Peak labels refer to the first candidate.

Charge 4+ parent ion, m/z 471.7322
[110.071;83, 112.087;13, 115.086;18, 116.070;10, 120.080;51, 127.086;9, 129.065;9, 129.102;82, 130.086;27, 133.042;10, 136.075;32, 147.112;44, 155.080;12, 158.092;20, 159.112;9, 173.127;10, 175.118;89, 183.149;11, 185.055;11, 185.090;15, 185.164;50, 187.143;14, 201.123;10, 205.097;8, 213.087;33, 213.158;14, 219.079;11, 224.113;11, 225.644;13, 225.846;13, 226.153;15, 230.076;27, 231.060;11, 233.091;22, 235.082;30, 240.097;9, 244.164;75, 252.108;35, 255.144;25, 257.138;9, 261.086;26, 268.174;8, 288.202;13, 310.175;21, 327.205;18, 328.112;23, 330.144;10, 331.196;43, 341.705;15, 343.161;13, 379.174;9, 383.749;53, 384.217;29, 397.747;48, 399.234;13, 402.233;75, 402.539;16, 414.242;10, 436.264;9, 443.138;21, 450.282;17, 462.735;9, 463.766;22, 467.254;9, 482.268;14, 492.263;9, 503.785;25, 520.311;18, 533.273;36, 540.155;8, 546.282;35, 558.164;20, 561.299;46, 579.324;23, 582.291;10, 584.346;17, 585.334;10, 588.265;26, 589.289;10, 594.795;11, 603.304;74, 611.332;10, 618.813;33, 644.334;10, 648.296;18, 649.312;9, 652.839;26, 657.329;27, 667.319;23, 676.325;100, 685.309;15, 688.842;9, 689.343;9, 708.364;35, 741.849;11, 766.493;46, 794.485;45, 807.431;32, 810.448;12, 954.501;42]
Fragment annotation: 147.112 [y1 +K] | 244.164 [y2 +P] | 331.196 [y3 +S] | 402.233 [y4 +A] | 533.273 [y5 +M] | 648.296 [y6 +D] | 414.242 [b3 +RKE] | 584.346 [b5 +LG] | 794.485 [b7 +PL] | 397.747 [b7²⁺] | 503.785 [b9²⁺ +PD] | 561.299 [b10²⁺ +D] | 618.813 [b11²⁺ +D] | 676.325 [b12²⁺ +D] | 741.849 [b13²⁺ +M] | 129.102 [y1-H2O] | 130.086 [y1-NH3] | 226.153 [y2-H2O] | 268.174 [b2-NH3] | 667.319 [b12-H2O²⁺] | 766.493 [a7] | 328.112 [int PDD] | 443.138 [int PDDD] | 558.164 [int PDDDD] | 112.087 [immonium R-NH3]
Peptide call: RKELGPLPDDDDMASPK (confidence 99%)
Mods: none; Theoretical neutral mass: 1882.9095 Da; Bonds covered: 11 of 16; From protein: Protein polybromo-1 (PBRM1, Q86U86); Location: 622-638; Taxon: Homo sapiens; Observed mass: 1882.900 Da; Residues whose order the peaks leave open: R1-E3, L4-G5, P6-L7, P8-D9

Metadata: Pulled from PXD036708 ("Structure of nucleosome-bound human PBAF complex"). In terms of species, the sample is from Homo sapiens. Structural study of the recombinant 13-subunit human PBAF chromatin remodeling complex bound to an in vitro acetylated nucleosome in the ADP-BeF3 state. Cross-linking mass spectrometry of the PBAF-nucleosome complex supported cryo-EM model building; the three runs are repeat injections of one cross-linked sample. Experimental condition: strain: Expi293F; material: purified recombinant PBAF complex bound to acetylated nucleosome; treatment: DSS cross-linking with ADP-BeF3. The proteins underwent trypsin digestion. The mass spectrometer used was Q Exactive, with HCD as the fragmentation method.